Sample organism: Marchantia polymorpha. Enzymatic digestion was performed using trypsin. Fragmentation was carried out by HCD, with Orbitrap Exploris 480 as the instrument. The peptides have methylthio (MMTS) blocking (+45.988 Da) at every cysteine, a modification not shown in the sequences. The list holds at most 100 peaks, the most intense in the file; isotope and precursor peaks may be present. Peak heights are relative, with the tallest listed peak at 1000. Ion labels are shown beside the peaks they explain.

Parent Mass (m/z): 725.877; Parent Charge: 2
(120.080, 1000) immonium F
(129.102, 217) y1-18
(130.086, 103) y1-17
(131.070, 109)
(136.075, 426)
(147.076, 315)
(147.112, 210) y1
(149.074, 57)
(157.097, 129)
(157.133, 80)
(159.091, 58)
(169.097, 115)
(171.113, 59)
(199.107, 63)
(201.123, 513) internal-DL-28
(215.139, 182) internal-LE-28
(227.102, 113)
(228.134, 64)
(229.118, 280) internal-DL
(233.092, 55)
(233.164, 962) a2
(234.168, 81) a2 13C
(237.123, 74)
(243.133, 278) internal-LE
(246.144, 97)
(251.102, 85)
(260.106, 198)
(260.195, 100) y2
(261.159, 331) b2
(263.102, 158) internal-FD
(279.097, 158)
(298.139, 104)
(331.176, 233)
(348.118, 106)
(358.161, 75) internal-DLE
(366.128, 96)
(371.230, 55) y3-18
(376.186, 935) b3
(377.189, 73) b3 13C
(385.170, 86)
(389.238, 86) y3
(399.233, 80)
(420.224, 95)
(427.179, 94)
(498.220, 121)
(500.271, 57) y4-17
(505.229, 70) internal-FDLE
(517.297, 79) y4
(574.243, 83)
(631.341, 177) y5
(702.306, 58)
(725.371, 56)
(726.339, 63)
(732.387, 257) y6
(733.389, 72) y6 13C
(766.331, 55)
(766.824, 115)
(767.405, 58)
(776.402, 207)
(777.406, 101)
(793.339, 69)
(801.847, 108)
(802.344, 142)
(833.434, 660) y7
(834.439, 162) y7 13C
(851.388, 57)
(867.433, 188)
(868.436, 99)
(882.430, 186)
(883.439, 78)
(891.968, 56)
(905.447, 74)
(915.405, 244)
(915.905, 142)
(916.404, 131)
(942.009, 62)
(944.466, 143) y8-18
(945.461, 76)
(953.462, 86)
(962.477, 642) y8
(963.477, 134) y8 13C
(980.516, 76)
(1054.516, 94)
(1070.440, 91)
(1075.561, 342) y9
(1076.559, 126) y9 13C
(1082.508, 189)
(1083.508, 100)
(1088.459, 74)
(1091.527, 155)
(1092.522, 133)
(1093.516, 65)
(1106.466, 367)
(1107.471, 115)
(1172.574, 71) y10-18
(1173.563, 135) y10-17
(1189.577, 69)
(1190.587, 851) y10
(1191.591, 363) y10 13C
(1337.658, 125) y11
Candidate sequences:
* LFDLETTNQELK: 0.99
Mods: none
Calculated mass: 1449.7351 Da
Share of listed intensity explained: 58%
Cleavage: one end was not made by the enzyme
Residues whose order the peaks leave open: none